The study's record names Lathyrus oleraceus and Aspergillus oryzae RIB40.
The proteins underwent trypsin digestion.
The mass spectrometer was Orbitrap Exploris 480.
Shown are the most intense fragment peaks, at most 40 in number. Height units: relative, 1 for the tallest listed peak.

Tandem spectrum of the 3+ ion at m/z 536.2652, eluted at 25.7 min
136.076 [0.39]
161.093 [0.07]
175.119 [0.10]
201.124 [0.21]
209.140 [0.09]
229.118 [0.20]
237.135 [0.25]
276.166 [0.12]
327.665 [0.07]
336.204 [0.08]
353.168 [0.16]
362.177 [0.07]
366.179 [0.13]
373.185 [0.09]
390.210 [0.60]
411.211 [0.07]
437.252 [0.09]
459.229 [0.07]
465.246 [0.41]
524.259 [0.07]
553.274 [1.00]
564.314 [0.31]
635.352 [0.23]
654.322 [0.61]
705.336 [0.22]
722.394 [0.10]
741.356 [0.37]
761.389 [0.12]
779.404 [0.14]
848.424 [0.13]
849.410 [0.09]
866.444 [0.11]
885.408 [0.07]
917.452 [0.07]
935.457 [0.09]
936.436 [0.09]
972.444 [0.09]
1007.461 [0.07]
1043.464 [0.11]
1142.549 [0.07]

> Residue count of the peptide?
The peptide is 15 residues long.

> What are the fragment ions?
m/z 175.119: y1
m/z 276.166: y2
m/z 390.210: y3
m/z 553.274: y4
m/z 654.322: y5
m/z 327.665: y5^2+
m/z 741.356: y6
m/z 885.408: y8
m/z 972.444: y9
m/z 1043.464: y10
m/z 1142.549: y11
m/z 229.118: b2
m/z 465.246: b4
m/z 564.314: b5
m/z 635.352: b6
m/z 722.394: b7
m/z 779.404: b8
m/z 866.444: b9
m/z 373.185: y3-17
m/z 362.177: y6-18^2+
m/z 761.389: b8-18
m/z 848.424: b9-18
m/z 935.457: b10-18
m/z 201.124: a2
m/z 437.252: a4
m/z 209.140: internal VH-28
m/z 237.135: internal VH
m/z 336.204: internal VHV
m/z 366.179: internal EVH
m/z 136.076: immonium Y

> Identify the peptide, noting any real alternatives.
VEVHVASGSSTYNTR
Assignment confidence: 0.99